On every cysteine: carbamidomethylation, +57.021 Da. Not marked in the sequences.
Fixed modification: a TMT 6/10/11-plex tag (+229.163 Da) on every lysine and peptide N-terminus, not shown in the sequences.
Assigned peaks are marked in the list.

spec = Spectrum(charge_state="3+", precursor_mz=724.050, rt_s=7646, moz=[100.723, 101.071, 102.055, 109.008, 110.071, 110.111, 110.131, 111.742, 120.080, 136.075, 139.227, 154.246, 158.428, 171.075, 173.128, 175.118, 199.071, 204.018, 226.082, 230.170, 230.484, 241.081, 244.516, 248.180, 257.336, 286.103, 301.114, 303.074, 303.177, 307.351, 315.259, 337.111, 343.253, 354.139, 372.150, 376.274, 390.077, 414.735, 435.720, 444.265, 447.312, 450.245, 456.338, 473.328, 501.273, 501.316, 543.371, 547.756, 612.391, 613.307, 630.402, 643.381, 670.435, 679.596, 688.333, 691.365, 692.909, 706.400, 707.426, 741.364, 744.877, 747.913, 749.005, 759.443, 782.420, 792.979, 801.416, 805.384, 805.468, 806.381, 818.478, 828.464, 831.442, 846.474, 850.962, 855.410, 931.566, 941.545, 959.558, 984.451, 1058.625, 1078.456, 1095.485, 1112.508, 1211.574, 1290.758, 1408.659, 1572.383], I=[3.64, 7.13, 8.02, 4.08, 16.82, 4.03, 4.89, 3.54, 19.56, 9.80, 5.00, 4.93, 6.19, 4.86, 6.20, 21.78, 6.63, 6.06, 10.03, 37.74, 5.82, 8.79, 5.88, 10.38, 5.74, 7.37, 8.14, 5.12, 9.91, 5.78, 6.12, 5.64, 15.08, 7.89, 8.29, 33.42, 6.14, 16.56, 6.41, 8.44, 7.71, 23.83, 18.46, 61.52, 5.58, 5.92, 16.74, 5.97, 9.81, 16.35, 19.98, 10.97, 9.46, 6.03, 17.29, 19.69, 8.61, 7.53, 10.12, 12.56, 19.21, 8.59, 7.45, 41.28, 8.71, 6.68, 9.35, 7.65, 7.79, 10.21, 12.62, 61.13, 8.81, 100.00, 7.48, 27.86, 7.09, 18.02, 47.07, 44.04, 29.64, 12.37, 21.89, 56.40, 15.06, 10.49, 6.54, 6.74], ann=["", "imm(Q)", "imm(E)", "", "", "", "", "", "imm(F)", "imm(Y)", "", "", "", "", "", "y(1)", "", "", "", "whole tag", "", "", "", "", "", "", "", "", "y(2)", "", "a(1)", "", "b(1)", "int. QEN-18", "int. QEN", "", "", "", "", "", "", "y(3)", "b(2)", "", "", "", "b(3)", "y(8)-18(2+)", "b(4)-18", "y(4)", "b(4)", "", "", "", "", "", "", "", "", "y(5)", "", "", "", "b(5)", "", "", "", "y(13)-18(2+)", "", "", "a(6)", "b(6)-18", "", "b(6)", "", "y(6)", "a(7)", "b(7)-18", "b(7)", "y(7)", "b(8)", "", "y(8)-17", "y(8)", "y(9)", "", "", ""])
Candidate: ILSSESLVQENQYFQR
Certainty: secure, 99%
Also possible: none
PTMs: only the fixed ones
Molecular formula: C93[13C]4H153N24[15N]O31
Calculated monoisotopic mass: 2169.1269 Da
Explained intensity: 59%
Cleavages seen: 15 of 15
Precursor neutral mass: 2169.128 Da
Order taken from the database: none

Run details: The sample was sourced from Felis catus. Experimental condition: material: kidney cortex. The protease here was trypsin. MS/MS acquired on Orbitrap Fusion Lumos.